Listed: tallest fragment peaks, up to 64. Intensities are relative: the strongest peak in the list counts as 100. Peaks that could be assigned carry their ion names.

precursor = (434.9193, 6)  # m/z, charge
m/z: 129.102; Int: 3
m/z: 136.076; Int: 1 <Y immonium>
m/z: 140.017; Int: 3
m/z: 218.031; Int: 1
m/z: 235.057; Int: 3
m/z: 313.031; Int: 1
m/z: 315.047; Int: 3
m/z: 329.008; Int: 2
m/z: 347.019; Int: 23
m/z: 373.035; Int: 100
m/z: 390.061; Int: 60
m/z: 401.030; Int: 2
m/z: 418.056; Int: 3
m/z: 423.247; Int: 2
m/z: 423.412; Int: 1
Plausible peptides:
- APESAPLKSKMIYASSKDAIKKKL [0.60]
Precursor neutral mass: 2603.472 Da

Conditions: The study's record names Escherichia coli and Homo sapiens. The study asks whether proteasome-derived peptides act as antimicrobial defense peptides and how proteasome composition changes during bacterial infection. A549 lung epithelial cells were infected with Salmonella enterica for 1 or 4 hours in triplicate and analysed by whole-cell shotgun proteomics, peptidomics of proteasome-derived peptides (MAPP) and proteasome pull-down proteomics. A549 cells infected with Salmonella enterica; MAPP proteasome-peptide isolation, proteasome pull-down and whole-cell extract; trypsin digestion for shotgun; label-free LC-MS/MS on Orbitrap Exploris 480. The sample: strain: A549; material: cells. The peptides under study were measured in the absence of a protease digestion step. MS instrument: Orbitrap Exploris 480 | fragmentation: HCD.